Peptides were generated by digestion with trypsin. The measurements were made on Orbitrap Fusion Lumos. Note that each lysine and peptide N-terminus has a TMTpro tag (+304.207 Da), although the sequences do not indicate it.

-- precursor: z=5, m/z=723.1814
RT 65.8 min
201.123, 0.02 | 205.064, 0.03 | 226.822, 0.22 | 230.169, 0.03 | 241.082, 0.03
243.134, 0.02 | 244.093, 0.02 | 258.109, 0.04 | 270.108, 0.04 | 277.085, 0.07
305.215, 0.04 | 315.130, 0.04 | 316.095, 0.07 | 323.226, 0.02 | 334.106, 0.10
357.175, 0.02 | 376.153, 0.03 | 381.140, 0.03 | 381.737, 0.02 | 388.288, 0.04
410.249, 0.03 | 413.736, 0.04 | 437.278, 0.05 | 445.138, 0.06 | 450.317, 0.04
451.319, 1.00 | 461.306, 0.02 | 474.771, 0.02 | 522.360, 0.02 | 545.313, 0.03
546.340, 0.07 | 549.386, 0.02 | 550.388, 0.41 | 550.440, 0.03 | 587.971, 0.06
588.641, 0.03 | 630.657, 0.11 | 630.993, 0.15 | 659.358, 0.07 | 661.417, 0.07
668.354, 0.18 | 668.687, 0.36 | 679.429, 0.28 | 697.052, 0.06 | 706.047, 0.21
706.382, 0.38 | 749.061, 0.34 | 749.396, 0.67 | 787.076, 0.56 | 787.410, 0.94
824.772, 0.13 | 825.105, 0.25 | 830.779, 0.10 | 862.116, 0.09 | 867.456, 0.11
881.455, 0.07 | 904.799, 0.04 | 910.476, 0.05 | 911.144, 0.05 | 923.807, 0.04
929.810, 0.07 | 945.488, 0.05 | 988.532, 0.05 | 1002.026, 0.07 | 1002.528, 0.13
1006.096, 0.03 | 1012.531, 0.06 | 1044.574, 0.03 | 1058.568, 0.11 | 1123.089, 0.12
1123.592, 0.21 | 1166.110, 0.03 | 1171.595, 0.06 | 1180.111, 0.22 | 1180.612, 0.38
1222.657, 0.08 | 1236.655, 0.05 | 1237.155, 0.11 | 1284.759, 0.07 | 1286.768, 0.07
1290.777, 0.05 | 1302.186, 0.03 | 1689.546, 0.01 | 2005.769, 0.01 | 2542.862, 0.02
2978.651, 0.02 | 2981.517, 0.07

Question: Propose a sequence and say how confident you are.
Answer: RAVIESENSAERDQLLENLQEGM(ox)EVK (near certain, 99%)

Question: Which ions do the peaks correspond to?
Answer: [(451.319, "y(1)"), (787.410, "b(18) 3+ isotope"), (749.396, "b(17) 3+ isotope"), (787.076, "b(18) 3+"), (550.388, "y(2)"), (1180.612, "b(18) 2+ isotope"), (706.382, "b(16) 3+ isotope"), (668.687, "b(15) 3+ isotope"), (749.061, "b(17) 3+"), (679.429, "y(3)"), (825.105, "b(19) 3+ isotope"), (1180.111, "b(18) 2+"), (706.047, "b(16) 3+"), (1123.592, "b(17) 2+ isotope"), (668.354, "b(15) 3+"), (630.993, "b(14) 3+ isotope"), (824.772, "b(19) 3+"), (1002.528, "b(15) 2+ isotope"), (1123.089, "b(17) 2+"), (630.657, "b(14) 3+"), (1058.568, "b(16) 2+"), (867.456, "b(20) 3+"), (1237.155, "b(19) 2+ isotope"), (334.106, "EGM(ox) internal"), (661.417, "y(3)-H2O"), (1002.026, "b(15) 2+"), (277.085, "M(ox)E internal"), (881.455, "b(13) 2+"), (316.095, "EGM(ox)-H2O internal"), (587.971, "b(13) 3+"), (1171.595, "b(18)-NH3 2+"), (1012.531, "y(6)"), (1236.655, "b(19) 2+"), (910.476, "b(21) 3+"), (945.488, "b(14) 2+"), (437.278, "b(5) 2+"), (305.215, "cleaved tag"), (258.109, "QE internal"), (315.130, "QEG internal"), (413.736, "y(4) 2+"), (205.064, "GM(ox) internal"), (376.153, "M(ox)EV internal"), (545.313, "b(7) 2+"), (357.175, "DQL internal"), (244.093, "EN internal"), (381.737, "y(4)-CH4SO 2+"), (243.134, "IE internal")]

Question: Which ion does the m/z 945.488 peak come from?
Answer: It is b(14) 2+ at m/z 945.488: the first 14 residues (RAVIESENSAERDQ), charge 2+.

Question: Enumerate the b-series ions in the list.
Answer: b5, b7, b13, b14, b15, b16, b17, b18, b19, b20 and b21.

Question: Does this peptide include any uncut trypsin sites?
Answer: Missed sites: 2, after R1 and R12.